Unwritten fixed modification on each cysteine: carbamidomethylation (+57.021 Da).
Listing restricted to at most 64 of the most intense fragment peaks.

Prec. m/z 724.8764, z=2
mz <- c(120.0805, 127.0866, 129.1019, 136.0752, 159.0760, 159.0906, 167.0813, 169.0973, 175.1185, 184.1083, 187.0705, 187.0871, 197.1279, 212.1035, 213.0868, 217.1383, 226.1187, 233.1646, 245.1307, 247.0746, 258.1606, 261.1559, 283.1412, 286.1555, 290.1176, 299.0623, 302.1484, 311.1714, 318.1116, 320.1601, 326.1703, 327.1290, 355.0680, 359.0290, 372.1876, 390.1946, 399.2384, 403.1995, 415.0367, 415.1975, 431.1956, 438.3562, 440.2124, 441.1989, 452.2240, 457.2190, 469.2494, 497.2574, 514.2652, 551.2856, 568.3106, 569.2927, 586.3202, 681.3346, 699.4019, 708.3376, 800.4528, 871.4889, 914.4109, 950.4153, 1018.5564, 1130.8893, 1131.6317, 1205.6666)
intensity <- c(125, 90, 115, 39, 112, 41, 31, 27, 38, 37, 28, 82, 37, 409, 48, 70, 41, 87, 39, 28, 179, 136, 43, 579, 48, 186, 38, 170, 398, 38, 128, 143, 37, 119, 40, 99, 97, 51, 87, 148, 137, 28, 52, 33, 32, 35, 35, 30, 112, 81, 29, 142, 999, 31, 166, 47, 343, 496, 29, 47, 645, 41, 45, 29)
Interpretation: ADMLFATLPVENK - 0.99
Modifications: none
Elemental formula: C65H105N15O20S
Explained intensity: 58%
Bonds covered: 9 of 12
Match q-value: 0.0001
Species: Trichoplusia ni
Precursor neutral mass: 1447.738 Da
Stretches of unproven order: A1-D2, P9-V10, N12-K13
Fragment annotation: 120.0805 = imm(F) | 129.1019 = y1-18 | 159.0760 = a2 | 187.0705 = b2 | 197.1279 = internal-PV | 217.1383 = internal-ML-28 | 245.1307 = internal-ML | 247.0746 = internal-DM | 261.1559 = y2 | 290.1176 = a3 | 302.1484 = internal-FAT-18 | 318.1116 = b3 | 320.1601 = internal-FAT | 326.1703 = internal-PVE | 372.1876 = y3-18 | 390.1946 = y3 | 403.1995 = a4 | 431.1956 = b4 | 440.2124 = internal-PVEN | 568.3106 = y5-18 | 569.2927 = y5-17 | 586.3202 = y5 | 699.4019 = y6 | 800.4528 = y7 | 871.4889 = y8 | 1018.5564 = y9 | 1131.6317 = y10

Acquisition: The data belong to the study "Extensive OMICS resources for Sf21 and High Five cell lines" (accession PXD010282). Species listed for the study: Spodoptera frugiperda and Trichoplusia ni. Experimental condition: strain: High Five; material: cells; extract: tryptic peptides, high pH reversed-phase prefractionated; method: MaxQuant Andromeda peak list, HCD FTMS. Digested with trypsin. The peak lists were processed by MaxQuant, which moves fragments of known charge to their 1+ m/z.